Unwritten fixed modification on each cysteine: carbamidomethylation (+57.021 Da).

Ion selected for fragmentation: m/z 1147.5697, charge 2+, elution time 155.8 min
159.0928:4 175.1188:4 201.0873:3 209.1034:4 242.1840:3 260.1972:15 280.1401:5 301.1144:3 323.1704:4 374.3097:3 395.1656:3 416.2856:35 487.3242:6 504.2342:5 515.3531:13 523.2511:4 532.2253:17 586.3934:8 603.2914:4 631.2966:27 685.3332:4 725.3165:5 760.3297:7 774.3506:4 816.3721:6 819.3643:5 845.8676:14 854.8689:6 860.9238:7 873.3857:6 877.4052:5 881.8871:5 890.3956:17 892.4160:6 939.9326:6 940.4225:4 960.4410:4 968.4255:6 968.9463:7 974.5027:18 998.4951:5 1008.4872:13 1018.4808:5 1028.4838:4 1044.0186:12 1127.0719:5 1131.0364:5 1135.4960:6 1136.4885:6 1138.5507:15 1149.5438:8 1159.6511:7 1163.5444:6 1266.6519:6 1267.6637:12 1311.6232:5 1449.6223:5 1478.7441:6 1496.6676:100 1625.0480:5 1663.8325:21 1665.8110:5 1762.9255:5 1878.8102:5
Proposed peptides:
#1 AHADHVGQGFDWQSTAAVGVLK	0.99
Modified residues: none
Elemental formula: C102H152N30O31
Theoretical neutral mass: 2293.1240 Da
Bonds covered: 15 of 21
Protein: Lysine-specific demethylase 9 (RSBN1, Q5VWQ0)
Position in protein: 581-602
Precursor neutral mass: 2293.125 Da
Order taken from the database: A1-H2, G7-Q8, F10-D11, W12-Q13, S14-T15, L21-K22
Assigned peaks: imm(W) at 159.0928, b2 at 209.1034, y2-H2O at 242.1840, y2 at 260.1972, b3 at 280.1401, b4 at 395.1656, y4 at 416.2856, a5 at 504.2342, y5 at 515.3531, b5 at 532.2253, y6 at 586.3934, b6 at 631.2966, b13++ at 725.3165, b14-NH3++ at 760.3297, b8 at 816.3721, b15++ at 819.3643, b16-H2O++ at 845.8676, b16++ at 854.8689, b9 at 873.3857, b17-NH3++ at 881.8871, b17++ at 890.3956, b18++ at 939.9326, b19++ at 968.4255, b11 at 1135.4960, precursor-H2O++ at 1138.5507, y11 at 1159.6511, b13 at 1449.6223, y14 at 1478.7441, y16 at 1663.8325, y17 at 1762.9255

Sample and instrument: organism=Homo sapiens. Sample details: strain: LoVo. The proteins underwent trypsin digestion. Fragmentation was carried out by HCD.